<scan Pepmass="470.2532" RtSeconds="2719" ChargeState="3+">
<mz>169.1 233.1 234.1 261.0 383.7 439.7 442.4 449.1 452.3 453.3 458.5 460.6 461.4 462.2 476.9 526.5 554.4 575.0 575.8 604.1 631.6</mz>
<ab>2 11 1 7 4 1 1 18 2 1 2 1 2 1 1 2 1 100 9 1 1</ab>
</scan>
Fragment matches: 575.0 -> y10++; 383.7 -> y10+++; 261.0 -> b2 +M(ox)L; 233.1 -> a2
Peptide call: M(ox)LPVGPLMIEHR
Chance of being right: 90%
Mods: oxidation on M1; Formula: C62H105N17O16S2; Mass error: +0.8 ppm; Explained intensity: 71%; Precursor neutral mass: 1407.738 Da; Order taken from the database: M1-L2, P3-R12

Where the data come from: Sample details: run type: fraction series; organism: Methanosaeta and Candidatus Velamenicoccus archaeovorus (enrichment culture); material: cells; medium: methanogenic medium with limonene as carbon source; fraction: gel slice 10. Digestion was done with trypsin. The peptide ions were fragmented by CID; the mass spectrometer was LTQ Orbitrap Velos. Low-resolution MS/MS; allow 0.5 m/z on fragment masses.